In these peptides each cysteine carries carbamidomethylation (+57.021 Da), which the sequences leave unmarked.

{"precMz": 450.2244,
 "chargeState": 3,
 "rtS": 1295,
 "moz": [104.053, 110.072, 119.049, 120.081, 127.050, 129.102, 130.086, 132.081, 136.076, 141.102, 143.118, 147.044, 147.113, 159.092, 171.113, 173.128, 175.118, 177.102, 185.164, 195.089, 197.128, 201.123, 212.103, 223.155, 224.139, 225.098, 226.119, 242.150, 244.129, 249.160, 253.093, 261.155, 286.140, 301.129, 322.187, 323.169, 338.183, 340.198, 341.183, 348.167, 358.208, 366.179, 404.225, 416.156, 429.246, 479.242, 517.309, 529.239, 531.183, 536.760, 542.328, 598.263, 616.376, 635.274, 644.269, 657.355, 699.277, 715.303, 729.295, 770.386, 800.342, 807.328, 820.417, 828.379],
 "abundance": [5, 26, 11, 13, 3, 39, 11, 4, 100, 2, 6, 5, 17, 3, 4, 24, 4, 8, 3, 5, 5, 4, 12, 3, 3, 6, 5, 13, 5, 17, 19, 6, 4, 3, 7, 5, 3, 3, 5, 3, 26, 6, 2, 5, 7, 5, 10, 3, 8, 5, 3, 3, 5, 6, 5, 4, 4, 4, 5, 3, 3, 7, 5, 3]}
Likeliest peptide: YIDHYDIAPNK
Estimated confidence: almost certain, 99%
Modifications: none
Calculated monoisotopic mass: 1347.6459 Da
Error: +4.0 ppm
Cleavages seen: 9 of 10
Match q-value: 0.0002
Protein: Complement C4-B (LOC106581002, A0A1S3NRS7)
Location: 1482-1492
Precursor neutral mass: 1347.651 Da
Order not shown by the fragments: Y1-I2
Marked peaks:
110.072  H immonium
129.102  y1-H2O
130.086  y1-NH3
136.076  Y immonium
147.113  y1
212.103  PN internal
225.098  DH-CO internal
244.129  y2-NH3
249.160  a2
253.093  DH internal
261.155  y2
301.129  HY internal
340.198  y3-H2O
341.183  y3-NH3
358.208  y3
366.179  IDH internal
416.156  DHY internal
429.246  y4
479.242  y8(2+)
529.239  b4
531.183  DHYD internal
536.760  y9(2+)
542.328  y5
657.355  y6
807.328  b6
820.417  y7

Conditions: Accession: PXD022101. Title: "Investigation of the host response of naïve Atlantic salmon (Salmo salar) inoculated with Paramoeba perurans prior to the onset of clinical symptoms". The sample was sourced from Salmo salar. Sample details: material: blood serum. Digestion protease: trypsin. Peptides were fragmented with HCD and the spectra were recorded on Q Exactive.